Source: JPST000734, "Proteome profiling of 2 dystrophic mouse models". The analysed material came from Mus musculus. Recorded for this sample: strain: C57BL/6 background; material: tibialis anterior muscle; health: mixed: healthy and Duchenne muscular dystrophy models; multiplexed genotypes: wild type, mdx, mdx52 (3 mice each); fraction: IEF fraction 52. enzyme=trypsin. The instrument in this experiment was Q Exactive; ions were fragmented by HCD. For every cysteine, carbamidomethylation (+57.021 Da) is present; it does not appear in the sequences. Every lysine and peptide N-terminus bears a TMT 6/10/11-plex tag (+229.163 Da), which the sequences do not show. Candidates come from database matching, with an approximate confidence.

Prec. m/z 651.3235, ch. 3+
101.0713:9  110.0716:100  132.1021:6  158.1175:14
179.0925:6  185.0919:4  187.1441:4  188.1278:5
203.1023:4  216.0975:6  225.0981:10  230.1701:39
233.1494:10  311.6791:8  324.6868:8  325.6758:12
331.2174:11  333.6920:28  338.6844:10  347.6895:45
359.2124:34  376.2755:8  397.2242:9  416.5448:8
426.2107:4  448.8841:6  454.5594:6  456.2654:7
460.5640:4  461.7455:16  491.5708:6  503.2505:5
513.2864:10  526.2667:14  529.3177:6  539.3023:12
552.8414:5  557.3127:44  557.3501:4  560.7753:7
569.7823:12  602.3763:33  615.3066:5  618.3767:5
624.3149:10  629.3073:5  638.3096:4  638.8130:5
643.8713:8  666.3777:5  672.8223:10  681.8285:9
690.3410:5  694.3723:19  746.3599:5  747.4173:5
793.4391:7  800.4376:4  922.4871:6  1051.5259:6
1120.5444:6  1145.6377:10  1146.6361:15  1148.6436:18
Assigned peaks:
132.1021 → y1 +L
233.1494 → y2 +T
359.2124 → b1 +E
456.2654 → b2 +P
557.3127 → b3 +T
694.3723 → b4 +H
347.6895 → b4^2
793.4391 → b5 +V
397.2242 → b5^2
922.4871 → b6 +E
461.7455 → b6^2
1051.5259 → b7 +E
526.2667 → b7^2
569.7823 → b8^2 +S
638.3096 → b9^2 +H
681.8285 → b10^2 +S
539.3023 → b3-18
338.6844 → b4-18^2
1120.5444 → b8-18
560.7753 → b8-18^2
629.3073 → b9-18^2
672.8223 → b10-18^2
331.2174 → a1
529.3177 → a3
666.3777 → a4
185.0919 → int TT-18
203.1023 → int TT
216.0975 → int SQ
225.0981 → int SH
101.0713 → Q immonium
110.0716 → H immonium
230.1701 → whole tag
638.8130 → b9^2 iso1
Sequence: EPTHVEESHSQQTTL
Assignment confidence: secure, 99%
Modifications: only the fixed ones
Formula: C79[13C]4H131N22[15N]O31
Mass error: +0.0 ppm
Matched intensity: 64%
Bond coverage: 12 of 14
Protein match: Titin (Ttn, A2ASS6)
Organism: Mus musculus
Termini: one end was not made by the enzyme
Order not shown by the fragments: Q11-T13